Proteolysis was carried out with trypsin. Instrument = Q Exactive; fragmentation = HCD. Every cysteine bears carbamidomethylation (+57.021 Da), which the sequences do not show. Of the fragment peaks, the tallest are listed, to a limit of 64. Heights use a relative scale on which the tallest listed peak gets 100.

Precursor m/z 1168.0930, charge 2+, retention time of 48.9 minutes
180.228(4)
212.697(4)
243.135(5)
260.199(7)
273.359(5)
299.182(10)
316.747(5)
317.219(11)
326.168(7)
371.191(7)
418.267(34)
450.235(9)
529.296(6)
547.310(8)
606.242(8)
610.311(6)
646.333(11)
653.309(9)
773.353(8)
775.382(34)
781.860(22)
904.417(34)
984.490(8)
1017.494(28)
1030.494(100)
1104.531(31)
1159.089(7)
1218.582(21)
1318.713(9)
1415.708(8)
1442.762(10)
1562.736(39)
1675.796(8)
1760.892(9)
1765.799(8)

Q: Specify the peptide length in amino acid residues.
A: 21 residues in total.

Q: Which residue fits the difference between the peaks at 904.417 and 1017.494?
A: The difference is 113.077, which corresponds to leucine or isoleucine (L/I), residue mass 113.084.

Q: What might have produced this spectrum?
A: RAAPSYEELSNSQELLETGIK (0.99)

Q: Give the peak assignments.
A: internal EL 243.135; y2+ 260.199; b3+ 299.182; y3+ 317.219; internal QEL 371.191; y4+ 418.267; y5-H2O+ 529.296; y5+ 547.310; internal PSYEE 606.242; b6+ 646.333; b12++ 653.309; b14-NH3++ 773.353; b7+ 775.382; b14++ 781.860; b8+ 904.417; b9+ 1017.494; b10+ 1104.531; parent-H2O++ 1159.089; b11+ 1218.582; b15+ 1675.796